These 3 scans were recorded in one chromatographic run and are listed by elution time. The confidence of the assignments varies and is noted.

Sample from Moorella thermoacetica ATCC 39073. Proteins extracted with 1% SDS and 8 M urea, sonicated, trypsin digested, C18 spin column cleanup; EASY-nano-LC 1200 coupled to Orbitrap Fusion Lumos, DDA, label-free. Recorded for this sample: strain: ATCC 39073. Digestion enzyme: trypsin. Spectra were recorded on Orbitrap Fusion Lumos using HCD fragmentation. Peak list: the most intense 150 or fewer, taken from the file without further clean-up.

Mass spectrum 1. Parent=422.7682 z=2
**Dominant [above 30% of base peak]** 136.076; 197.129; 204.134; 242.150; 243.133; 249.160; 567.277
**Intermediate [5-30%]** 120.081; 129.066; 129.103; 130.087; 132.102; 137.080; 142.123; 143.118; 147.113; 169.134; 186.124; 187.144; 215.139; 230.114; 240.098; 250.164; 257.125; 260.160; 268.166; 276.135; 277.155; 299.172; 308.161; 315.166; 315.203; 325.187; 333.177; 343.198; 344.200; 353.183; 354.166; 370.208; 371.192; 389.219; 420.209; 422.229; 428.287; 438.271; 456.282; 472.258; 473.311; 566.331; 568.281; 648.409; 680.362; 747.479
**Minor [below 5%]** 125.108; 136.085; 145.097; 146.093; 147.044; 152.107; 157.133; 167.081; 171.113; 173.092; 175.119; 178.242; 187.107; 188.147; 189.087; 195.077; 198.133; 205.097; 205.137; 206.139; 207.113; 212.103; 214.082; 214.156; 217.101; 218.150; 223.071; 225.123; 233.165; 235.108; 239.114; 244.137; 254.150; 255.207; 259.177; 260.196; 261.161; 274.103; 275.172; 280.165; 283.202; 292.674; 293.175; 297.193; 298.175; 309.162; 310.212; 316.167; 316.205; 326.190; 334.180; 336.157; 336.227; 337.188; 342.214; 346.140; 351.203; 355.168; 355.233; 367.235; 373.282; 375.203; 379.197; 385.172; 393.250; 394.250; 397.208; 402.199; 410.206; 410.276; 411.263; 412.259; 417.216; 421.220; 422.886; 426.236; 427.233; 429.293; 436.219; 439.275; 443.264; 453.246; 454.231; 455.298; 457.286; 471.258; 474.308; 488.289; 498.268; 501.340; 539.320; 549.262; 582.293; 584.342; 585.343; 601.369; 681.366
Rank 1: PVFQLLK
How sure: 90%
Chemical formula: C42H69N9O9; Monoisotopic mass: 843.5218 Da; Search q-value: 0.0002; Order not shown by the fragments: none
Assigned peaks:
120.081 immonium F
129.103 y1-H2O
130.087 y1-NH3
147.113 y1
169.134 a2
197.129 b2
198.133 b2 isotope
260.196 y2
373.282 y3
472.258 b4
501.340 y4
648.409 y5
747.479 y6

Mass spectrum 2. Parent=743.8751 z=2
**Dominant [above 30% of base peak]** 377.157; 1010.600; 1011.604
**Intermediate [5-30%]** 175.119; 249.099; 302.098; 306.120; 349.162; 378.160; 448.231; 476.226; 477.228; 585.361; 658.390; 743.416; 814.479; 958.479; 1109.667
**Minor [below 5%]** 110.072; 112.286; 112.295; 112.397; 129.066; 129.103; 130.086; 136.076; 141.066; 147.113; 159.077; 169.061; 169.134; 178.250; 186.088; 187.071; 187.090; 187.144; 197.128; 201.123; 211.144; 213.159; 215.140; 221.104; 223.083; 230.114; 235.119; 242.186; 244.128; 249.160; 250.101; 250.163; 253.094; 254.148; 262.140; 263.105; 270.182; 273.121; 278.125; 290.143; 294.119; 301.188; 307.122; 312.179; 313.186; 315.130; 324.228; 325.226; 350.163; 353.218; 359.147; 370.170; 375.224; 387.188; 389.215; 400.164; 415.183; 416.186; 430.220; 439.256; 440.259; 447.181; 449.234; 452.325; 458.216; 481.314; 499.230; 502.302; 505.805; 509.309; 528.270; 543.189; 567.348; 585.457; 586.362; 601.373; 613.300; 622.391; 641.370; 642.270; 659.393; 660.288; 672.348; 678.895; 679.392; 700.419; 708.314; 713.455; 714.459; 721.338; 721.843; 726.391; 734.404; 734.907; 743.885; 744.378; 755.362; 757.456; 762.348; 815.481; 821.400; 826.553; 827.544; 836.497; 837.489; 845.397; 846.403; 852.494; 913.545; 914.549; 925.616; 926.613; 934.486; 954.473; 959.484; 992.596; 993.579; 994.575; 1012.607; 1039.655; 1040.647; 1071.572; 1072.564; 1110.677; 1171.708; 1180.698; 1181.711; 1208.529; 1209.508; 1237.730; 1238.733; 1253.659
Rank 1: DADLILTMTAEHR via the M+1 peak
How sure: 75%
Assigned peaks:
110.072 immonium H
159.077 a2
169.061 b2-H2O
175.119 y1
187.071 b2
302.098 b3
312.179 y2
387.188 a4
415.183 b4
416.186 b4 isotope
528.270 b5
613.300 y5
845.397 y7
846.403 y7 isotope
958.479 y8
959.484 y8 isotope
1071.572 y9

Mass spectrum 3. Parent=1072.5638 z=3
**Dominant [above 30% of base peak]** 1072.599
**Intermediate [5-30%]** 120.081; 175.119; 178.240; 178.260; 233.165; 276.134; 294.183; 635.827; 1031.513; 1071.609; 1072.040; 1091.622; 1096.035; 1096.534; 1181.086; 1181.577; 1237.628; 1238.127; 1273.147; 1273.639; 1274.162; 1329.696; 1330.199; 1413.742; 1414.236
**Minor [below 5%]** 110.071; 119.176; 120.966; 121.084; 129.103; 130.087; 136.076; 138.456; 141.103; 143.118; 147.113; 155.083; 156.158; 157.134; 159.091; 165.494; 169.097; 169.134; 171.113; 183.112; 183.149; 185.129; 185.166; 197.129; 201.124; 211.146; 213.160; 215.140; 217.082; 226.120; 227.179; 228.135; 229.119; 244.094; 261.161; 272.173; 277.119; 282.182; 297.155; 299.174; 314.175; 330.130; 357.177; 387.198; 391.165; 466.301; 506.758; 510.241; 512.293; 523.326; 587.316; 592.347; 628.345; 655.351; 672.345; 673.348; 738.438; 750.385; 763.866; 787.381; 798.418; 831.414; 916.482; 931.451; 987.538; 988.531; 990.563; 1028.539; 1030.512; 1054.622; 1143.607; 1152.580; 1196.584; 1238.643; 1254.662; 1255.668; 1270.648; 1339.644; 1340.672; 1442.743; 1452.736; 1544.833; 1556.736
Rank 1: LAFGPALALGLESLAEYLDVELAADREPDR via the M+1 peak
How sure: 99%
Chemical formula: C144H228N36O47; Monoisotopic mass: 3213.6558 Da; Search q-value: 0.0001; Order not shown by the fragments: L1-A2, F3-G4, P5-A6, S13-L14, A15-E16, Y17-D19, V20-A24, R26-E27, P28-D29
Assigned peaks:
120.081 immonium F
121.084 immonium F isotope
136.076 immonium Y
157.134 a2
175.119 y1
185.129 b2
226.120 GPA internal
276.134 AFG internal
282.182 PAL internal
314.175 LAE internal
387.198 y3
466.301 PALAL internal
523.326 PALALG internal
635.827 y11++
672.345 y5
673.348 y5 isotope
787.381 y6
831.414 y14++
931.451 y16++
1031.513 y18++
1096.035 y19++
1096.534 y19++ isotope
1152.580 y20++
1181.086 y21++
1181.577 y21++ isotope
1237.628 y22++
1238.127 y22++ isotope
1270.648 y11
1273.147 y23++
1273.639 y23++ isotope
1329.696 y24++
1330.199 y24++ isotope
1413.742 y26++
1414.236 y26++ isotope